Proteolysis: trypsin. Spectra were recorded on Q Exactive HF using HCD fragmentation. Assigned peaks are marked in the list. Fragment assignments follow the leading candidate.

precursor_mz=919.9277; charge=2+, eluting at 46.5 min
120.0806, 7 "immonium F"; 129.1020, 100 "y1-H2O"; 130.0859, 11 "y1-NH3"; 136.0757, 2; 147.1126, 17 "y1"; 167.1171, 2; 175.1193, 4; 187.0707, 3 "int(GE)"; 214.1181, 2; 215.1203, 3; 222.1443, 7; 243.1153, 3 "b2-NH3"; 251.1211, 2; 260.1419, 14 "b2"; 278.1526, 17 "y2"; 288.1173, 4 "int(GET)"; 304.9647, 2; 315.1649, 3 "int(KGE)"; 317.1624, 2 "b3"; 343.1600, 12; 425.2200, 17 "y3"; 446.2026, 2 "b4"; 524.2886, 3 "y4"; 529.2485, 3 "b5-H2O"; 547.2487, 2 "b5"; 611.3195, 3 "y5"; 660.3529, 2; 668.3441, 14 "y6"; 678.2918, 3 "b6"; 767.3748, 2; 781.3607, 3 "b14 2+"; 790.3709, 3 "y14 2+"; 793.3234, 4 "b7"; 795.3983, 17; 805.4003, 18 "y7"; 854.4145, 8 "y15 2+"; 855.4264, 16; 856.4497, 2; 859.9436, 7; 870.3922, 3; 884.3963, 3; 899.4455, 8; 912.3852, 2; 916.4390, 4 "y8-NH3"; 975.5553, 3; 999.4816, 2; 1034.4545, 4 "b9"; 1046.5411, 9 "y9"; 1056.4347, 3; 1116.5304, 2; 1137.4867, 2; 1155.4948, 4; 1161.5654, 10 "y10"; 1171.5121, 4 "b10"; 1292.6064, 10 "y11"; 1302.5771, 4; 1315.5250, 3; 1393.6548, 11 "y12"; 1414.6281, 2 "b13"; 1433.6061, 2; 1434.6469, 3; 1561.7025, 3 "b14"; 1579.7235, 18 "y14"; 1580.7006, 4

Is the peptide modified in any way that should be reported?
No modifications to list.

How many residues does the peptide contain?
Residues: 16.

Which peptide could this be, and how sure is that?
MKGETMDLQHGSVFMK (almost certain, 99%)